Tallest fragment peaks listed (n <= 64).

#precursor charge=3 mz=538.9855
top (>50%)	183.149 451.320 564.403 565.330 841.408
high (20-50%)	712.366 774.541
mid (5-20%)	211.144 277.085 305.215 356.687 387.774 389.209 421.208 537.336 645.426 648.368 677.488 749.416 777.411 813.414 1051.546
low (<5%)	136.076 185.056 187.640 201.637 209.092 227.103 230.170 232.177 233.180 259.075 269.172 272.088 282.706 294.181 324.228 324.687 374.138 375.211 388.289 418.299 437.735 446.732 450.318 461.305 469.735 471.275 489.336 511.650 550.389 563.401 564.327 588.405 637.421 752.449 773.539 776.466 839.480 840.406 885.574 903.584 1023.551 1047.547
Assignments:
  451.320 y1
  564.403 y2
  282.706 y2(2+)
  677.488 y3
  774.541 y4
  387.774 y4(2+)
  903.584 y5
  565.330 b2
  712.366 b3
  841.408 b4
  1051.546 b6
  885.574 y5-H2O
  648.368 b3-CH4SO
  777.411 b4-CH4SO
  537.336 a2
  813.414 a4
  1023.551 a6
  183.149 PI-CO internal
  209.092 EP-H2O internal
  211.144 PI internal
  227.103 EP internal
  259.075 M[Oxidation]E-H2O internal
  277.085 M[Oxidation]E internal
  324.228 PIL internal
  374.138 M[Oxidation]EP internal
  136.076 Imm-Y
  305.215 intact tag
Best candidate: [TMTpro]-PYM[Oxidation]EPILK[TMTpro]
Match confidence: secure
Precursor error: -0.1 ppm
Explained intensity: 80%
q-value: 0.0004
Species: Mus musculus

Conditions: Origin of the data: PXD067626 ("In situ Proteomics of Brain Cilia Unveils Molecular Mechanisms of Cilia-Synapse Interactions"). Species sampled: Mus musculus. Conditions of this sample: extract: streptavidin-enriched biotinylated proteins; fraction: fraction 8. Digest: trypsin. The data were collected using HCD fragmentation.